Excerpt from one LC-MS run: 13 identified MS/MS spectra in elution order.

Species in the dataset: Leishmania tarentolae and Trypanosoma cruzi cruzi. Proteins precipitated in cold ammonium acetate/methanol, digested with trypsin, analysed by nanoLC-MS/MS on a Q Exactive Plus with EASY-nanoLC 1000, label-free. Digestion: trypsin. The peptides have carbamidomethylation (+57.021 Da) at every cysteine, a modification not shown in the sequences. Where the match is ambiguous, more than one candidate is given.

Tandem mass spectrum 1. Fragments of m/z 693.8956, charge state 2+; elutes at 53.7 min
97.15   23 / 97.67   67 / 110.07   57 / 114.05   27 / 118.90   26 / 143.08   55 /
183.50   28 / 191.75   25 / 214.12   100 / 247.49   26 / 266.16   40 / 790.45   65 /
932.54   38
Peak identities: 790.45 y7; 932.54 y9; 143.08 b2; 214.12 b3; 266.16 y2-H2O; 110.07 imm(H)
Ranking:
1. AAALQAAPAPLQHK: 0.90
Matched intensity: 62%
Source protein: tRNA pseudouridine synthase A, putative (LtaPh_3616500, A0A640KVS2)

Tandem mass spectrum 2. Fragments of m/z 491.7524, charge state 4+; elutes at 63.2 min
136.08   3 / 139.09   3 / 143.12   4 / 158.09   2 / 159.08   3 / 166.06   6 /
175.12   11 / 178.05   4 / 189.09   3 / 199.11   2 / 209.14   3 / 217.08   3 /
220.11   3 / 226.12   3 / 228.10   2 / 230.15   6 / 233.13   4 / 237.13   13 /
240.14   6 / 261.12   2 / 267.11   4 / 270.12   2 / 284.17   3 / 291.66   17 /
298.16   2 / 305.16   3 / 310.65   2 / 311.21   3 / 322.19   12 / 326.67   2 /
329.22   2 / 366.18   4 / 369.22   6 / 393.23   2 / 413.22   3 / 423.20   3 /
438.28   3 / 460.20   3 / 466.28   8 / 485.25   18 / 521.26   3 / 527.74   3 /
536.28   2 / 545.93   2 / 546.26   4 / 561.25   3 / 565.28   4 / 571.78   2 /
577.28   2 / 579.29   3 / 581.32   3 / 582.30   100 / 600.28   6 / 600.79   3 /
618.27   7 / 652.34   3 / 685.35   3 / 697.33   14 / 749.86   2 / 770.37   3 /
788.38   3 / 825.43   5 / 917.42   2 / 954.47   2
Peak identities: 175.12 y1; 322.19 y2; 485.25 y3; 582.30 y4; 291.66 y4^2+; 697.33 y5; 825.43 y6; 413.22 y6^2+; 954.47 y7; 521.26 y8^2+; 571.78 y9^2+; 749.86 y13^2+; 545.93 y14^3+; 230.15 b2; 329.22 b3; 466.28 b4; 298.16 b5^2+; 652.34 b6; 326.67 b6^2+; 158.09 y1-NH3; 305.16 y2-NH3; 565.28 y4-NH3; 311.21 b3-H2O; 438.28 a4; 159.08 internal GT; 189.09 internal TS; 209.14 internal VH-CO; 217.08 internal SE; 233.13 internal PY-CO; 237.13 internal VH; 261.12 internal PY; 267.11 internal HE; 366.18 internal VHE; 423.20 internal VHEG; 460.20 internal SEKD; 136.08 imm(Y); 546.26 y14^3+ iso1
Ranking:
1. TKVHEGLGTSEKDPYFR: 0.99
Matched intensity: 75%
Source protein: Uncharacterized protein (LtaPh_2706400, A0A640KK59)

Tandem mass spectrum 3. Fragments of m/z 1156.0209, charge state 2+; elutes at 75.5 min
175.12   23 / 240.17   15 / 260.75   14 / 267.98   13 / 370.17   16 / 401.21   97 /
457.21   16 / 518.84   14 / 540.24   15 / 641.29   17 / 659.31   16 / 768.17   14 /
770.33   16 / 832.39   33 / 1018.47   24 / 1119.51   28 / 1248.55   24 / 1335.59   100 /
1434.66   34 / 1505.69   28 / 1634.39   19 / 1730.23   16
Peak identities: 175.12 y1; 401.21 y3; 832.39 y7; 1018.47 y9; 1119.51 y10; 1248.55 y11; 1335.59 y12; 1434.66 y13; 1505.69 y14; 370.17 b5-H2O; 457.21 b6-H2O; 659.31 b8-H2O
Ranking:
1. AAASSSTTEAVSETGEGCTLPER: 0.90
Matched intensity: 74%
Source protein: Uncharacterized protein (LtaPh_0503500, A0A640K7X8)

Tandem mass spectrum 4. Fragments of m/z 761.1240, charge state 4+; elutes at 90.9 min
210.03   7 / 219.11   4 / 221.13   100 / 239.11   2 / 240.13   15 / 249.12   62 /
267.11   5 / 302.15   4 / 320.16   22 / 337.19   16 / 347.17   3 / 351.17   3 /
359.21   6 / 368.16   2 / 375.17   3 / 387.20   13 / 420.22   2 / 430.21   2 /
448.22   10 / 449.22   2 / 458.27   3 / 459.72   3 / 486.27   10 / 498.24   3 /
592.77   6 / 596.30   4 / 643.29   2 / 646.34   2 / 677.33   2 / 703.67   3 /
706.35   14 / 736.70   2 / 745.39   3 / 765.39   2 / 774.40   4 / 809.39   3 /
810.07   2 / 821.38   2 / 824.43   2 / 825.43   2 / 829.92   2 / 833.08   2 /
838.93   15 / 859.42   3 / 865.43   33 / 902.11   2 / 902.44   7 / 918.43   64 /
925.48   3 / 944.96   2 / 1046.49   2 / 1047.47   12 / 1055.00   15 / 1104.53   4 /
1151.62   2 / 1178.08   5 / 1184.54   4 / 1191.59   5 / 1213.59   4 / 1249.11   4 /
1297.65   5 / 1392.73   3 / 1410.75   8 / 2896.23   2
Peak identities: 706.35 y6; 821.38 y7; 918.43 y8; 459.72 y8^2+; 1047.47 y9; 1184.54 y10; 592.77 y10^2+; 643.29 y11^2+; 1055.00 y19^2+; 703.67 y19^3+; 1104.53 y20^2+; 736.70 y20^3+; 1178.08 y21^2+; 1213.59 y22^2+; 1249.11 y23^2+; 833.08 y23^3+; 1297.65 y24^2+; 865.43 y24^3+; 249.12 b2; 320.16 b3; 448.22 b4; 1046.49 y19-NH3^2+; 302.15 b3-H2O; 430.21 b4-H2O; 221.13 a2; 420.22 a4; 219.11 internal FA; 239.11 internal TH; 240.13 internal PAA; 267.11 internal HE; 347.17 internal FAQ; 368.16 internal THE; 387.20 internal PAAF; 486.27 internal PAAFV
Ranking:
1. TFAQPAAFVPPRVSESATHEPDTQQSSR: 0.99
Matched intensity: 78%
Source protein: Uncharacterized protein (LtaPh_0508800, A0A640K953)

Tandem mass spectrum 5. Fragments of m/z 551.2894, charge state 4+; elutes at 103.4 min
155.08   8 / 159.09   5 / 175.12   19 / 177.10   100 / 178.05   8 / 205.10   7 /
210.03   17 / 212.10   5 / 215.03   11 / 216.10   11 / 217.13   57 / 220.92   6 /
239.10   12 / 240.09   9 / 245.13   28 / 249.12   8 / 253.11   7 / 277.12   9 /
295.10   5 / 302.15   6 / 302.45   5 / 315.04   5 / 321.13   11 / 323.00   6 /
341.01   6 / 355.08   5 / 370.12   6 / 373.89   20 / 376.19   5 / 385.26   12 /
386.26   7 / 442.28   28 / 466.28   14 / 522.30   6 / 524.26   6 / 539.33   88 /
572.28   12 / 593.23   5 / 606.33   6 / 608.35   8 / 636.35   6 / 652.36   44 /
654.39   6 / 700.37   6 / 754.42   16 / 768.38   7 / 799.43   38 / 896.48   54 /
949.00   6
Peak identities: 175.12 y1; 385.26 y3; 442.28 y4; 539.33 y5; 754.42 y7; 572.28 b5; 700.37 b6; 522.30 y5-NH3; 636.35 y6-NH3; 376.19 internal FEV
Ranking:
1. RATNEKEFEVMITNPGPLR: 0.90
Matched intensity: 25%
Source protein: Mitochondrial RNA binding complex 1 subunit (LtaPh_3327400, A0A640KWS6)

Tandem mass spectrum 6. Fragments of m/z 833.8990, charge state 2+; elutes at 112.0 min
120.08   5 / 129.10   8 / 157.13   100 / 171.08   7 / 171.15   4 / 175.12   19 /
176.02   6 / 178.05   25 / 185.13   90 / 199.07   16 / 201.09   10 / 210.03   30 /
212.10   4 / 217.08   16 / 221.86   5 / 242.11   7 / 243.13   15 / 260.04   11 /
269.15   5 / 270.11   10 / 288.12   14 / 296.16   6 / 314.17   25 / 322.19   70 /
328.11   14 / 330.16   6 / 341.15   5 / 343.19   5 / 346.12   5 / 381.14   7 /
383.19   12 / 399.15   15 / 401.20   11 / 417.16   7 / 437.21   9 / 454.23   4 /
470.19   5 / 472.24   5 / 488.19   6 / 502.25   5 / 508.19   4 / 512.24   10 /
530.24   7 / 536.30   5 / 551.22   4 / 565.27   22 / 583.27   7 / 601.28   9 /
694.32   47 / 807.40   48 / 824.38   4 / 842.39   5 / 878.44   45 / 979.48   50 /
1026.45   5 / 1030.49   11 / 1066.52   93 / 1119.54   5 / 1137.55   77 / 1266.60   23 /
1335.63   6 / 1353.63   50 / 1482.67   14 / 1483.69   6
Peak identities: 175.12 y1; 322.19 y2; 437.21 y3; 565.27 y4; 694.32 y5; 807.40 y6; 878.44 y7; 979.48 y8; 1066.52 y9; 1137.55 y10; 1266.60 y11; 1353.63 y12; 1482.67 y13; 185.13 b2; 314.17 b3; 401.20 b4; 530.24 b5; 601.28 b6; 1119.54 y10-H2O; 1335.63 y12-H2O; 296.16 b3-H2O; 383.19 b4-H2O; 512.24 b5-H2O; 583.27 b6-H2O; 842.39 b9-H2O; 157.13 a2; 502.25 a5; 199.07 internal ES-H2O; 201.09 internal EA; 217.08 internal ES; 243.13 internal LE; 270.11 internal SEA-H2O; 288.12 internal SEA; 328.11 internal ESE-H2O; 330.16 internal LES; 346.12 internal ESE; 417.16 internal ESEA; 120.08 imm(F)
Ranking:
1. ALESEASTAIEQDFR: 0.99
Matched intensity: 83%
Source protein: Uncharacterized protein (LtaPh_1612200, A0A640KCQ4)

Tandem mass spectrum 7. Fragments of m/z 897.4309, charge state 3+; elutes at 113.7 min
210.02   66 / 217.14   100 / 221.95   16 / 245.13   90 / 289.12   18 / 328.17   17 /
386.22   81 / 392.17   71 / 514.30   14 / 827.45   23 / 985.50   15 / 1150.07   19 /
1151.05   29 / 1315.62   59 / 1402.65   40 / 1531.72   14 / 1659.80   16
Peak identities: 386.22 y4; 514.30 y5; 827.45 y8; 1315.62 y12; 1402.65 y13; 1150.07 y21^2+; 245.13 b2; 392.17 b3; 328.17 b3-CH4SO; 217.14 a2
Ranking:
1. MIM[Oxidation]PSLETLQQSPEMMAQNKPGGR: 0.85
Matched intensity: 75%
Source protein: Uncharacterized protein (LtaPh_3535400, A0A640KU25)

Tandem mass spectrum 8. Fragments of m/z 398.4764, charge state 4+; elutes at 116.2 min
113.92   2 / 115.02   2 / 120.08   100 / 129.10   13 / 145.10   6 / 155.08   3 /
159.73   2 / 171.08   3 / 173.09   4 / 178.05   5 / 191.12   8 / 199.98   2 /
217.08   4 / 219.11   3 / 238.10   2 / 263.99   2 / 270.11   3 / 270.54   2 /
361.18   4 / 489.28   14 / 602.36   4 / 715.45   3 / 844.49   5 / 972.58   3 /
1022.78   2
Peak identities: 489.28 y4; 602.36 y5; 715.45 y6; 844.49 y7; 972.58 y8; 219.11 b2; 129.10 y1-H2O; 191.12 a2; 145.10 internal AT-CO; 155.08 internal AT-H2O; 173.09 internal AT; 217.08 internal TD; 120.08 imm(F)
Ranking:
1. FATDALKELLGERK: 0.90
Matched intensity: 85%
Source protein: Uncharacterized protein (LtaPh_2706400, A0A640KK59)

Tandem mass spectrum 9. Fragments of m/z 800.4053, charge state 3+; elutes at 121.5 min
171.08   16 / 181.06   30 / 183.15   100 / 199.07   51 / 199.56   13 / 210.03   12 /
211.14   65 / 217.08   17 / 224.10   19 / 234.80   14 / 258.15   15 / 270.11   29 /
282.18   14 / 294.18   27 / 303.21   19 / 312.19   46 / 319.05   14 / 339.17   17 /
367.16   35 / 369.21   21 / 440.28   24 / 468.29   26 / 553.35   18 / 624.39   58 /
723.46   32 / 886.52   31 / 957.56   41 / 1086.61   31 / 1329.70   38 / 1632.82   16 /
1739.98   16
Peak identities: 303.21 y2; 440.28 y3; 553.35 y4; 624.39 y5; 723.46 y6; 886.52 y7; 957.56 y8; 1086.61 y9; 1329.70 y11; 217.08 b2; 199.07 b2-H2O; 270.11 b3-H2O; 367.16 b4-H2O; 183.15 internal PL-CO; 211.14 internal PL; 258.15 internal TGV; 282.18 internal APL; 294.18 internal PLT-H2O; 312.19 internal PLT; 369.21 internal SAPL
Ranking:
1. ESAPLTGVEGEGWEAYVALHRK: 0.90
Matched intensity: 79%
Source protein: Uncharacterized protein (LtaPh_3315600, A0A640KQV2)

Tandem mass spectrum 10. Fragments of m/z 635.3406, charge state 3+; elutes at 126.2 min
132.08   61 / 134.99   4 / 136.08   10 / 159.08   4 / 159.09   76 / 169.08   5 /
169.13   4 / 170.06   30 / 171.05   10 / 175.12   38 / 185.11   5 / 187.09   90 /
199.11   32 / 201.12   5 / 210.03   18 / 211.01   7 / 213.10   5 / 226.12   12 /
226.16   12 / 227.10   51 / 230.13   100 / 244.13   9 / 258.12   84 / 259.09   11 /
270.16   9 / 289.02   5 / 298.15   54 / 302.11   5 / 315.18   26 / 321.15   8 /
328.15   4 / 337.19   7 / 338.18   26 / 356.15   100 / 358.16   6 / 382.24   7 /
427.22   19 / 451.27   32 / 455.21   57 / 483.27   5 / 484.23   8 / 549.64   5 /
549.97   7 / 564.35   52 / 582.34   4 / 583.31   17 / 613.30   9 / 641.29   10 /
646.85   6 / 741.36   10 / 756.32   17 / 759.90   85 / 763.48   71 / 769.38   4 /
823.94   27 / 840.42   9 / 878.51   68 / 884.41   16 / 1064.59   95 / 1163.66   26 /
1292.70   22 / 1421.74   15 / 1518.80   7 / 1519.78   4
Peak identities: 175.12 y1; 338.18 y2; 451.27 y3; 564.35 y4; 763.48 y6; 382.24 y6^2+; 878.51 y7; 1064.59 y8; 1163.66 y9; 582.34 y9^2+; 1292.70 y10; 646.85 y10^2+; 1421.74 y11; 1518.80 y12; 759.90 y12^2+; 823.94 y13^2+; 549.64 y13^3+; 258.12 b2; 483.27 b4; 741.36 b6; 840.42 b7; 321.15 y2-NH3; 230.13 a2; 199.11 internal PE-CO; 226.16 internal KP; 227.10 internal PE; 244.13 internal DK; 259.09 internal EE; 302.11 internal WD; 315.18 internal WK; 356.15 internal PEE; 358.16 internal EEV; 455.21 internal PEEV; 641.29 internal PEEVW; 756.32 internal PEEVWD; 136.08 imm(Y); 159.09 imm(W); 549.97 y13^3+ iso1
Ranking:
1. AWKPEEVWDKALLYR: 0.98
Matched intensity: 75%
Source protein: Mitochondrial RNA binding complex 1 subunit (LtaPh_3327400, A0A640KWS6)

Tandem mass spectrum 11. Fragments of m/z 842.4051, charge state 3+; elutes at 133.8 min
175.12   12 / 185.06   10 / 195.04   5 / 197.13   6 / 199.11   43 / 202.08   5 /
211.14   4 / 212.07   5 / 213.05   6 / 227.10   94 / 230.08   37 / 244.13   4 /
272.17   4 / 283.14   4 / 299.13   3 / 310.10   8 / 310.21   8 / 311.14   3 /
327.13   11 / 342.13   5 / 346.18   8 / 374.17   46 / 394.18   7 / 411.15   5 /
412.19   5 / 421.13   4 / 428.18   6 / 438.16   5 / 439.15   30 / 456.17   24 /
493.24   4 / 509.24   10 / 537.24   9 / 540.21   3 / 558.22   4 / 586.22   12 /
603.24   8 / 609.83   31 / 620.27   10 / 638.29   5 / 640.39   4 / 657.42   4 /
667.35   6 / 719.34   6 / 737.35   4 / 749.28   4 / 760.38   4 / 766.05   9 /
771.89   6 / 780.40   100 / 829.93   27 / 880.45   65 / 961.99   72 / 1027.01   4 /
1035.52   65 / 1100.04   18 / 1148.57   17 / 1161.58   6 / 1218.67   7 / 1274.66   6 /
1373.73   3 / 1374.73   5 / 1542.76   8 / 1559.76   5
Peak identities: 175.12 y1; 657.42 y6; 1218.67 y11; 609.83 y11^2+; 667.35 y12^2+; 780.40 y14^2+; 829.93 y15^2+; 880.45 y16^2+; 961.99 y17^2+; 1035.52 y18^2+; 1100.04 y19^2+; 1148.57 y20^2+; 766.05 y20^3+; 230.08 b2; 327.13 b3; 456.17 b4; 603.24 b5; 640.39 y6-NH3; 1542.76 y14-NH3; 771.89 y14-NH3^2+; 1027.01 y18-NH3^2+; 212.07 b2-H2O; 213.05 b2-NH3; 310.10 b3-NH3; 438.16 b4-H2O; 439.15 b4-NH3; 586.22 b5-NH3; 749.28 b6-NH3; 202.08 a2; 299.13 a3; 428.18 a4; 197.13 internal VP; 199.11 internal PE-CO; 227.10 internal PE; 283.14 internal FY-CO; 311.14 internal FY; 342.13 internal PED; 374.17 internal PEF; 537.24 internal PEFY; 737.35 internal PEFYTV
Ranking:
1. DNPEFYTVPEDSMETIGGVLRR: 0.99
Matched intensity: 86%
Source protein: Uncharacterized protein (LtaPh_2206691, A0A640KGV0)

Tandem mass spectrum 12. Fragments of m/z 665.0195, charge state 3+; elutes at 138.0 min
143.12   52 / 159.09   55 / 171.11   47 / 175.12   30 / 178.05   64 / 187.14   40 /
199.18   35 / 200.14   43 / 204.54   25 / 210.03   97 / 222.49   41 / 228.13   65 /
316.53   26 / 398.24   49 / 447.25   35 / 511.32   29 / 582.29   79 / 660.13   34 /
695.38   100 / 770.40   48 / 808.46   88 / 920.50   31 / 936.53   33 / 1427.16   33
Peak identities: 582.29 y5; 695.38 y6; 808.46 y7; 936.53 y8; 171.11 b2; 398.24 b4; 511.32 b5; 200.14 y2-H2O; 143.12 a2; 228.13 internal LN
Ranking:
1. GLLNLGTDCLQLLSNYAK: 0.90
Matched intensity: 49%
Source protein: Uncharacterized protein (LtaPh_1612200, A0A640KCQ4)

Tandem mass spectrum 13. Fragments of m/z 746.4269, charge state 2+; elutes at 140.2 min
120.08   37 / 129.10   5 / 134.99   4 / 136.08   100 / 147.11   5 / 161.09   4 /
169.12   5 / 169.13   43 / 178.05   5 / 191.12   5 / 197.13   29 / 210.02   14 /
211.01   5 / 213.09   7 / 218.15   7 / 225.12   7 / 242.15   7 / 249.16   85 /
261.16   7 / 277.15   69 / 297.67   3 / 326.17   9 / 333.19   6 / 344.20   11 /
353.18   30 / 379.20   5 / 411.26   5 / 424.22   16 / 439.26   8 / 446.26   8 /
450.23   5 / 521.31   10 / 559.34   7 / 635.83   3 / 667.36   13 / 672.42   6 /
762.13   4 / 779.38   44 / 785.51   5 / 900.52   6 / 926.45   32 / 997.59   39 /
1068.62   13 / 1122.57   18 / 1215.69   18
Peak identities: 147.11 y1; 218.15 y2; 446.26 y4; 559.34 y5; 672.42 y6; 785.51 y7; 900.52 y8; 997.59 y9; 1068.62 y10; 1215.69 y11; 277.15 b2; 424.22 b3; 129.10 y1-H2O; 249.16 a2; 213.09 internal PD; 261.16 internal LF; 326.17 internal PDL; 667.36 internal PDLLLD; 120.08 imm(F); 136.08 imm(Y)
Ranking:
1. YLFAPDLLLDIAK: 0.99
Matched intensity: 60%
Source protein: Uncharacterized protein (LtaPh_1405900, A0A640KBM2)